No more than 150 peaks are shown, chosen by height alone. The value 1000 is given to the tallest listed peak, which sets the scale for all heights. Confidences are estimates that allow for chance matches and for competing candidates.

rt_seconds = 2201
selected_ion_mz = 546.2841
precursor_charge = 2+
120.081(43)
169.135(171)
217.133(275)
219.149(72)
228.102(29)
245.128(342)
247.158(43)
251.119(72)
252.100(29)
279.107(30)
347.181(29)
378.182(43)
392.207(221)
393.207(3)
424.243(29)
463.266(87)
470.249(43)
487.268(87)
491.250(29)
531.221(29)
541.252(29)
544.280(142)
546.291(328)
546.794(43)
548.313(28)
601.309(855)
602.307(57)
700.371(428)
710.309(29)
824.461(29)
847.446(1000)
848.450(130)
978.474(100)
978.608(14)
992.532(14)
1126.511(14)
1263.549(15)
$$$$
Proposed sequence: IMFVGGPNTR (99%)
PTMs: none
Elemental formula: C48H78N14O13S
Error: -5.2 ppm
Explained intensity: 86%
Bond coverage: 6 of 9
Neutral mass: 1090.554 Da
Explained peaks: y8 at 847.45, y6 at 601.31, y7 at 700.37, b2 at 245.13, precursor^2 at 546.29, a2 at 217.13, b3 at 392.21, y5 at 544.28, y8 M+1 at 848.45, y9 at 978.47, a4 at 463.27, y4 at 487.27, y6 M+1 at 602.31, int MFV at 378.18, y4-NH3 at 470.25, precursor^2 M+1 at 546.79, immonium F at 120.08, b4 at 491.25, b3 M+1 at 393.21

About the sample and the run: Enzyme: trypsin.